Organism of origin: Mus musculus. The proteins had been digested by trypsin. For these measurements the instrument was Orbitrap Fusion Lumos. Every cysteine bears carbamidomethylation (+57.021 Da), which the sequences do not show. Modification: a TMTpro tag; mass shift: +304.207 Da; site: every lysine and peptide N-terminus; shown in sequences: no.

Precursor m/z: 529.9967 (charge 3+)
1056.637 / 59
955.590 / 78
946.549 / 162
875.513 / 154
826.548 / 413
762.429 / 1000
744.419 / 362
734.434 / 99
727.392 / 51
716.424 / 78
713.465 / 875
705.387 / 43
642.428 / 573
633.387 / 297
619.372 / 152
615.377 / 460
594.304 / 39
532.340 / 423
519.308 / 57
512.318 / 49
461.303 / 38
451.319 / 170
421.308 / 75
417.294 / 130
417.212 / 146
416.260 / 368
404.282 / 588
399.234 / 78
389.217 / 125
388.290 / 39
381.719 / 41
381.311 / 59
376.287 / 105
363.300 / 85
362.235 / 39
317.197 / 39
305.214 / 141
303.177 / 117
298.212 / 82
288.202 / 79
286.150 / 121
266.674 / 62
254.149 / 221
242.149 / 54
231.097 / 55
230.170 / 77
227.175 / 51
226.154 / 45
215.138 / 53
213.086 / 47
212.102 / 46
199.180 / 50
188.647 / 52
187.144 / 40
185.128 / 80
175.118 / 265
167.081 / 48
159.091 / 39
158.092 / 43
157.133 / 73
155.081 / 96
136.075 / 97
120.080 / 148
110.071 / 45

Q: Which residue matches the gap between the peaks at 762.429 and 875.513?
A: The peaks are 113.084 apart, matching leucine or isoleucine (L/I) with residue mass 113.084.

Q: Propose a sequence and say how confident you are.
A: VQTEIALLLQR
Posterior probability: 0.99
Alternatives: -

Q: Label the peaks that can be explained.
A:
y(1) 175.118
y(2) 303.177
y(3) 416.260
y(5) 642.428
y(6) 713.465
y(7) 826.548
y(8) 955.590
y(9) 1056.637
b(1) 404.282
b(2) 532.340
b(3) 633.387
b(4) 762.429
b(5) 875.513
b(6) 946.549
y(1)-NH3 158.092
y(2)-NH3 286.150
y(3)-NH3 399.234
y(4)-NH3 512.318
b(3)-H2O 615.377
b(4)-H2O 744.419
a(1) 376.287
a(4) 734.434
internal-IA-CO 157.133
internal-IA 185.128
internal-LL-CO 199.180
internal-TE-H2O 213.086
internal-LL 227.175
internal-TE 231.097
internal-LQ 242.149
internal-IAL 298.212
intact tag 305.214

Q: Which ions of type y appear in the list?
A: y1, y2, y3, y5, y6, y7, y8 and y9.

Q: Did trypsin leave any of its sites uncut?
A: Zero missed sites.

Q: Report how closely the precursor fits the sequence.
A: Computed m/z 529.9966, giving +0.2 ppm error.